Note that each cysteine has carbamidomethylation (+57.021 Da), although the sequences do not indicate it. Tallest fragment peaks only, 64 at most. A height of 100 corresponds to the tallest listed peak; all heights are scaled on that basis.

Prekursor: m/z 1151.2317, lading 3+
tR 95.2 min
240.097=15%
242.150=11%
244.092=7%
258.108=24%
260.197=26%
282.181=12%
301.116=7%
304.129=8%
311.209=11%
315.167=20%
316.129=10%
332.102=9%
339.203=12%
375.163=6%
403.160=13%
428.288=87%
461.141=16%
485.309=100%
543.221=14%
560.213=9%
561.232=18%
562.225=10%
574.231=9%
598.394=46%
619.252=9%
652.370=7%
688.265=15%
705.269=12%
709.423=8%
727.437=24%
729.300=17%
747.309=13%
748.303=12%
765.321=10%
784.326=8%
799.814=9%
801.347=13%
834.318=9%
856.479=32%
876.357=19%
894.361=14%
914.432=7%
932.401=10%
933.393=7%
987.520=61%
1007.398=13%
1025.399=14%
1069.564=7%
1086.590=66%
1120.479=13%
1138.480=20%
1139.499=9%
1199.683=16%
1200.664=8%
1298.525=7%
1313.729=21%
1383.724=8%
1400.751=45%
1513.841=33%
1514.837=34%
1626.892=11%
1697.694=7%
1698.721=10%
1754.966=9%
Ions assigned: y2 +LK = 260.20 | y4 +PA = 428.29 | y5 +G = 485.31 | y6 +L = 598.39 | y7 +E = 727.44 | y8 +E = 856.48 | y9 +M = 987.52 | y10 +V = 1086.59 | y11 +L = 1199.68 | y12 +N = 1313.73 | y13 +S = 1400.75 | y14 +L = 1513.84 | y16 +QI = 1754.97 | b2 +EQ = 258.11 | b6 = 765.32 | b7 +E = 894.36 | b8 +M = 1025.40 | b9 +L = 1138.48 | b10 +C = 1298.53 | b14 = 1697.69 | y7-H2O = 709.42 | y10-NH3 = 1069.56 | y13-NH3 = 1383.72 | b2-H2O = 240.10 | b3-H2O = 403.16 | b5-H2O = 561.23 | b5-NH3 = 562.23 | b6-H2O = 747.31 | b6-NH3 = 748.30 | b7-H2O = 876.36 | b8-H2O = 1007.40 | b9-H2O = 1120.48 | internal-QI = 242.15 | internal-NE = 244.09 | internal-PAL = 282.18 | internal-GNE = 301.12 | internal-LSN = 315.17 | internal-WE = 316.13 | internal-CGN = 332.10 | internal-LGPA = 339.20 | y14 M+1 = 1514.84
Candidate peptides:
- EQYGTWEMLCGNEVQILSNLVMEELGPALK (secure, 99%)
Mods: only the fixed ones; Elemental formula: C151H239N37O49S3; Monoisotopic mass: 3450.6510 Da; Explained intensity: 80%; Bonds covered: 19 of 29; Organism: Mus musculus; Measured neutral mass: 3450.673 Da; Order not shown by the fragments: E1-Q2, Y3-W6, G11-V14, Q15-I16, P27-A28, L29-K30

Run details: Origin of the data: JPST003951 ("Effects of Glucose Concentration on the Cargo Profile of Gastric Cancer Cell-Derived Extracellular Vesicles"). Source organism: Mus musculus. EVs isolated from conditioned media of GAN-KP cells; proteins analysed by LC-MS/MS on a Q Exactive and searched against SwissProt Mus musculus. Conditions of this sample: strain: GAN-KP gastric cancer cells; material: extracellular vesicles from conditioned medium. Proteolysis: trypsin. Instrument = Q Exactive.